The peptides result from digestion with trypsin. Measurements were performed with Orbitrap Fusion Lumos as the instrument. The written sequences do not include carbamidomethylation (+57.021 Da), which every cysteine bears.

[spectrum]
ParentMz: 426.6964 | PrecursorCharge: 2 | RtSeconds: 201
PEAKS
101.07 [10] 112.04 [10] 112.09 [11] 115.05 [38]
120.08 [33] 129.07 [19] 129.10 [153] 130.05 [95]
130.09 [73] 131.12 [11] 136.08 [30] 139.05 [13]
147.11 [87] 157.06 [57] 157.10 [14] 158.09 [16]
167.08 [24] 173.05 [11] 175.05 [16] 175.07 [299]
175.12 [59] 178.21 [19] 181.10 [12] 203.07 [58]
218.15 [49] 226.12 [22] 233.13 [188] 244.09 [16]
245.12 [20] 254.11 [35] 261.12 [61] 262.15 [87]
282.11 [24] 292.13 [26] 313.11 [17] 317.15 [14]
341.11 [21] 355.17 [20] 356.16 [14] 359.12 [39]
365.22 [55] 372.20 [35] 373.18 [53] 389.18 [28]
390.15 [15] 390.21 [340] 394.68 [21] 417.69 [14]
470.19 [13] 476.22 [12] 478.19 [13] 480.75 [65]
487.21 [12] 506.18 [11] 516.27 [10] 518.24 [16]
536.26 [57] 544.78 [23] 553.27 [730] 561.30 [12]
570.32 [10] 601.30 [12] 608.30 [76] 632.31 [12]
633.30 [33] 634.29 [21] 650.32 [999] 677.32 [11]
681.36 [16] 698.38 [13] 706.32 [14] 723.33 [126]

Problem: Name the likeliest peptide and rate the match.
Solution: DSPYQSR
Assignment confidence: 0.98
Other possibilities: none in contention

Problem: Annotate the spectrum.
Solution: 101.07 imm(Q), 112.09 imm(R-NH3), 136.08 imm(Y), 158.09 y1-NH3+, 175.07 a2+, 175.12 y1+, 203.07 b2+, 233.13 internal-PY-CO, 245.12 y2-NH3+, 261.12 internal-PY, 262.15 y2+, 282.11 b3-H2O+, 292.13 internal-YQ, 317.15 y5-NH3++, 372.20 y3-H2O+, 373.18 y3-NH3+, 389.18 internal-PYQ, 390.21 y3+, 553.27 y4+, 632.31 y5-H2O+, 633.30 y5-NH3+, 650.32 y5+

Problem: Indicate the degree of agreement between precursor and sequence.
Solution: Theoretical m/z 426.6959; mass error +1.1 ppm.